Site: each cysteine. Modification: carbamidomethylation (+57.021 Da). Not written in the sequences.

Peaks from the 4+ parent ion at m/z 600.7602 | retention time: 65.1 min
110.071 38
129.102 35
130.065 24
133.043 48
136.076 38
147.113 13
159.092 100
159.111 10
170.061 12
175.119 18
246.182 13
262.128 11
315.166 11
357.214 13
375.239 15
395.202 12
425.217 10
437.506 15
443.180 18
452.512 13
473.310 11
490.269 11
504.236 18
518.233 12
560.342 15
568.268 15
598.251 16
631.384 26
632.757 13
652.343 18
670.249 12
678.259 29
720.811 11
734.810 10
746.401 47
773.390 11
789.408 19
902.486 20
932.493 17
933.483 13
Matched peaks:
110.071: immonium H
133.043: a1+
136.076: immonium Y
175.119: y1+
315.166: internal NLS
395.202: y6++
425.217: y3+
504.236: internal MCVL
652.343: y5+
789.408: y6+
902.486: y7+
Interpretation: CDDKSVENCMCVLHNLSYR
Match probability: 0.90
Modified residues: only the fixed ones
Chemical formula: C96H154N30O34S4
Calculated mass: 2399.0127 Da
Share of listed intensity explained: 31%
Cleavages seen: 5 of 18
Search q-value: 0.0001
Source protein: Plakophilin-1 (PKP1, Q13835)
Taxon: Homo sapiens
Measured neutral mass: 2399.012 Da
Order taken from the database: C1-V12, N15-L16, S17-Y18

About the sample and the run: Source organism: Homo sapiens. The sample: material: urine; method: Orbitrap Exploris 480, FAIMS 3 compensation voltages, 180 min gradient. Proteins were subjected to digestion with trypsin. For these spectra the fragmentation method was HCD.